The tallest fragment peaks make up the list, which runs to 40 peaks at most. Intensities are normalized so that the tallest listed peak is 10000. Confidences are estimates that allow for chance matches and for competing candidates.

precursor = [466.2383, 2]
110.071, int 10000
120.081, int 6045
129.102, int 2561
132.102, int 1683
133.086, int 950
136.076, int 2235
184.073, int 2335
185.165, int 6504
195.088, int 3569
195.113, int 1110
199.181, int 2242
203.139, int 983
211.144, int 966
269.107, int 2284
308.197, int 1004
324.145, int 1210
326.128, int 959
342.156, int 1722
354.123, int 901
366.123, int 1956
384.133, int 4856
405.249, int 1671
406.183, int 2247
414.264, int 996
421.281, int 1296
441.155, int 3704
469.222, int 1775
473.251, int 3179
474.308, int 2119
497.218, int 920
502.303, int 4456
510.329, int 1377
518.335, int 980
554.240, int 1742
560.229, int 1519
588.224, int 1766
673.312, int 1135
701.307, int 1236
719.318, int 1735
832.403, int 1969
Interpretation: VLDMHGFL
Est. probability: 99%
Other possibilities: none found
Chemical formula: C43H66N10O11S | Mass error: -1.4 ppm | Intensity explained: 48% | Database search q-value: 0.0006 | Source protein: Protein PML (PML, P29590) | Residues: 345-352 | Species: Homo sapiens | Measured neutral mass: 930.462 Da | Stretches of unproven order: D3-M4, H5-F7
Peak annotations: 110.071 -> imm. H, 120.081 -> imm. F, 132.102 -> y1+, 185.165 -> a2+, 326.128 -> internal MHG, 342.156 -> internal HGF, 384.133 -> internal DMH, 441.155 -> internal DMHG, 473.251 -> y4+, 497.218 -> internal LDMH, 701.307 -> y6-H2O+, 719.318 -> y6+, 832.403 -> y7+

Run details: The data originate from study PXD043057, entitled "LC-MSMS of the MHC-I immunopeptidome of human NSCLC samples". Sample organism: Homo sapiens. Recorded for this sample: material: lung tumor tissue; clinical group: non-small cell lung carcinoma; extract: MHC class I immunoprecipitation (W6/32), eluted peptides. Enzyme field: none; sample not digested. For these measurements the instrument was orbitrap.